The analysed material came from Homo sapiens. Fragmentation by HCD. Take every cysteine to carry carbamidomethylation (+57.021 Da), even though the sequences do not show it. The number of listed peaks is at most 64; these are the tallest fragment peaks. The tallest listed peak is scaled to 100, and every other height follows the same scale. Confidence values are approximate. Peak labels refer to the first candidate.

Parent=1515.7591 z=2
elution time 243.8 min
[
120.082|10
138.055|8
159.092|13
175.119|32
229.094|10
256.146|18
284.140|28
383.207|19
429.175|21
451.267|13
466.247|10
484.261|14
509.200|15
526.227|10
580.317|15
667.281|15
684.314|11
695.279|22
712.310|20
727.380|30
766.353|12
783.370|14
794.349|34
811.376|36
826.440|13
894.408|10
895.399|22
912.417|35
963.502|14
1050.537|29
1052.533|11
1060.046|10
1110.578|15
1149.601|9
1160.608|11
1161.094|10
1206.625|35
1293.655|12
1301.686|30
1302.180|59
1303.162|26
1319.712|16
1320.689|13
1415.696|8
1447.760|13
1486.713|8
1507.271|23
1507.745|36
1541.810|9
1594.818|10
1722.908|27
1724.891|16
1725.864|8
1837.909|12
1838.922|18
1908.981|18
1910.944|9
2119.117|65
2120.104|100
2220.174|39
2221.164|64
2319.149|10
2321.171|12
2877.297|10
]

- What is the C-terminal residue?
  R (arginine).

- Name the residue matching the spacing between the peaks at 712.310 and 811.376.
  The match is valine (V): gap 99.066, residue mass 99.068.

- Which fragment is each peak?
  * 120.082 = immonium F
* 159.092 = immonium W
* 175.119 = y1
* 229.094 = internal NN
* 256.146 = internal PW-CO
* 284.140 = internal PW
* 383.207 = internal PWV
* 429.175 = b4
* 451.267 = y3
* 509.200 = b5-NH3
* 526.227 = b5
* 580.317 = y4
* 684.314 = a6
* 695.279 = b6-NH3
* 712.310 = b6
* 727.380 = y5
* 794.349 = b7-NH3
* 811.376 = b7
* 826.440 = y6
* 894.408 = b8-H2O
* 895.399 = b8-NH3
* 912.417 = b8
* 963.502 = y7
* 1050.537 = y8
* 1060.046 = y18++
* 1110.578 = y19++
* 1149.601 = y9
* 1206.625 = y10
* 1301.686 = y22++
* 1302.180 = y22++ isotope
* 1319.712 = y11
* 1415.696 = y24++
* 1447.760 = y12
* 1507.271 = precursor-NH3++
* 1594.818 = y13
* 1722.908 = y14
* 1837.909 = y15
* 1838.922 = y15 isotope
* 1908.981 = y16
* 2119.117 = y18
* 2120.104 = y18 isotope
* 2220.174 = y19
* 2221.164 = y19 isotope

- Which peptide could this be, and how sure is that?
  AENNPWVTPIADQFQLGVSHVFEYIR
Confidence in the match: 99%
Competing matches: -

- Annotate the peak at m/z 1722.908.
  Identity of m/z 1722.908: y14 - the last 14 residues (QFQLGVSHVFEYIR), charge 1+.

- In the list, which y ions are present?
  y1, y3, y4, y5, y6, y7, y8, y9, y10, y11, y12, y13, y14, y15, y16, y18, y19, y22 and y24.

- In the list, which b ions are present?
  b4, b5, b6, b7 and b8.

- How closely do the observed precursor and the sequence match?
  The calculated m/z equals 1515.7591; accordingly, the error equals 0.0 ppm.